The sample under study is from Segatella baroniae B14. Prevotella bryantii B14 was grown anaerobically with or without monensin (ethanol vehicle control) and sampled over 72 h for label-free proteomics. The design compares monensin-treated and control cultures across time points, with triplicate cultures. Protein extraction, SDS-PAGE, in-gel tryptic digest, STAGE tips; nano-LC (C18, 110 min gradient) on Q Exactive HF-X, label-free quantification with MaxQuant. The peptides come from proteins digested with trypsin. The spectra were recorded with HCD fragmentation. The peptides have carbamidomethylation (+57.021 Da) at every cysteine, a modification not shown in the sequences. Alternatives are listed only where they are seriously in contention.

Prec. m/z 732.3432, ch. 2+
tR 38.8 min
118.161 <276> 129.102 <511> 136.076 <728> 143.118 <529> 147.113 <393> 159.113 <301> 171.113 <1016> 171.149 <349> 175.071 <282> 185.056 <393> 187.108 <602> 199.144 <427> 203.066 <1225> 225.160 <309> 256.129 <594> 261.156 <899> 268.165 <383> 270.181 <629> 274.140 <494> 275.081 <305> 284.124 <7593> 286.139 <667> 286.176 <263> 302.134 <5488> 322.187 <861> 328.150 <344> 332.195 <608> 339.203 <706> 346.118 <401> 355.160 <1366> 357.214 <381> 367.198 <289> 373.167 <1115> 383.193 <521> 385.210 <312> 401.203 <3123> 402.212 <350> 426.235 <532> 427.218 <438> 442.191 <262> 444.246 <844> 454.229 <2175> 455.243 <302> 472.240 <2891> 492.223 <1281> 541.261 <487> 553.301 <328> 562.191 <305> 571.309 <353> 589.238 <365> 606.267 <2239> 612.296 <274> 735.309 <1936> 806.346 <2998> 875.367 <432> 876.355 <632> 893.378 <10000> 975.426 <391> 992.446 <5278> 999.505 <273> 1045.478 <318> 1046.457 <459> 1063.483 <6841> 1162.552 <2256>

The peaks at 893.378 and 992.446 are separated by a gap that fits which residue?
Delta = 99.068; match: valine (V) (residue mass 99.068).

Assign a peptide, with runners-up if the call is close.
DSVVAVSAENCANK
P(correct): 99%

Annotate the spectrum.
129.102 is y(1)-H2O; 143.118 is int(VA-CO); 147.113 is y(1); 159.113 is int(SV-CO); 171.113 is int(VA); 171.149 is int(VV-CO); 175.071 is a(2); 185.056 is b(2)-H2O; 187.108 is int(SV); 199.144 is int(VV); 203.066 is b(2); 261.156 is y(2); 268.165 is int(SVV-H2O); 270.181 is int(VVA); 274.140 is a(3); 275.081 is int(NC); 284.124 is b(3)-H2O; 286.176 is int(SVV); 302.134 is b(3); 332.195 is y(3); 346.118 is int(NCA); 357.214 is int(SVVA); 383.193 is b(4)-H2O; 401.203 is b(4); 444.246 is a(5); 454.229 is b(5)-H2O; 472.240 is b(5); 492.223 is y(4); 553.301 is b(6)-H2O; 571.309 is b(6); 589.238 is y(5)-NH3; 606.267 is y(5); 735.309 is y(6); 806.346 is y(7); 875.367 is y(8)-H2O; 876.355 is y(8)-NH3; 893.378 is y(8); 975.426 is y(9)-NH3; 992.446 is y(9); 1045.478 is y(10)-H2O; 1046.457 is y(10)-NH3; 1063.483 is y(10); 1162.552 is y(11)

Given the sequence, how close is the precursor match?
Expected m/z 732.3434; deviation -0.2 ppm.

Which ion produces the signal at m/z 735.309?
m/z 735.309: y(6), the last 6 residues (ENCANK), charge 1+.